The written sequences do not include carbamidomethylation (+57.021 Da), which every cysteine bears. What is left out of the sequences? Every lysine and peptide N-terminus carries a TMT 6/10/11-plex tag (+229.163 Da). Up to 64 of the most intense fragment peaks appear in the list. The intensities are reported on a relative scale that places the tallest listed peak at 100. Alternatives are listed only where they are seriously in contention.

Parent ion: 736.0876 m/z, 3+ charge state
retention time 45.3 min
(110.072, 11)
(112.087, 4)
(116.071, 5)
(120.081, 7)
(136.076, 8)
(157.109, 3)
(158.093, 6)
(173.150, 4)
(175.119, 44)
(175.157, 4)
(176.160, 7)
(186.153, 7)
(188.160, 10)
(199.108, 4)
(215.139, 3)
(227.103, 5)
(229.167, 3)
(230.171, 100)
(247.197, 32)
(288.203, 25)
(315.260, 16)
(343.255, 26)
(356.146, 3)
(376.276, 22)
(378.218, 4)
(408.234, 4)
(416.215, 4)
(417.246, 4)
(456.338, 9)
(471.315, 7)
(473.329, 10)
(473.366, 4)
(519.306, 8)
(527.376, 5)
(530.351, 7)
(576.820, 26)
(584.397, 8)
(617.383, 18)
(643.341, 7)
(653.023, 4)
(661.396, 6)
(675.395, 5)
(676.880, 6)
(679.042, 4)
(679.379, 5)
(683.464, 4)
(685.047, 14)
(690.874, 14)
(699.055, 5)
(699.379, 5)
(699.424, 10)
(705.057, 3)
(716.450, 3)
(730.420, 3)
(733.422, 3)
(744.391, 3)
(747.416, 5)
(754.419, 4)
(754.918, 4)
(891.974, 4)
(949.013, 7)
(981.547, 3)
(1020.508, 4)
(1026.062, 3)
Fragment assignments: -
Interpretation: no confident match
Measured neutral mass: 2205.241 Da

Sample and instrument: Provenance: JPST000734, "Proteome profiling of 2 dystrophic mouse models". The specimen is from Mus musculus. Sample details: strain: C57BL/6 background; material: tibialis anterior muscle; health: mixed: healthy and Duchenne muscular dystrophy models; time: 80 weeks of age; multiplexed genotypes: wild type, mdx, mdx52 (3 mice each); fraction: IEF fraction 58. Protease used: trypsin. Peptides were fragmented with HCD and the spectra were recorded on Q Exactive.